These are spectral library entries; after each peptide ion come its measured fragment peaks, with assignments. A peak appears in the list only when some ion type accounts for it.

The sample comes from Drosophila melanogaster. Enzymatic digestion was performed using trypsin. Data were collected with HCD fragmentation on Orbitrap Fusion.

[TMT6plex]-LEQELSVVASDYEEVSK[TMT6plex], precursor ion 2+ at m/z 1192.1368
136.0756 13 imm. Y
230.1692 100 whole tag
315.2584 27 a1
343.2537 29 b1
376.2754 42 y1
444.3014 7 a2
463.3082 71 y2
472.2970 44 b2
562.3760 31 y3
572.3607 16 a3
600.3547 40 b3
691.4190 34 y4
701.4023 20 a4
729.3979 91 b4
814.4878 12 a5
820.4615 6 y5
842.4811 59 b5
901.5176 8 a6
911.5056 25 b6-H2O
929.5137 69 b6
983.5248 39 y6
1000.5894 11 a7
1010.5674 29 b7-H2O
1028.5808 33 b7
1098.5487 9 y7
1127.6498 34 b8
1128.6545 37 b8 iso1
1183.6263 10 precursor-NH3(2+)
1185.5802 15 y8
1186.5867 22 y8 iso1
1198.6864 13 b9
1238.6157 7 y9-H2O
1256.6202 26 y9
1257.6239 33 y9 iso1
1355.6876 12 y10
1400.7510 7 b11
1454.7483 6 y11
1455.7598 10 y11 iso1
1541.7900 17 y12
1542.7952 22 y12 iso1
1692.8621 6 b13
P(correct): 99%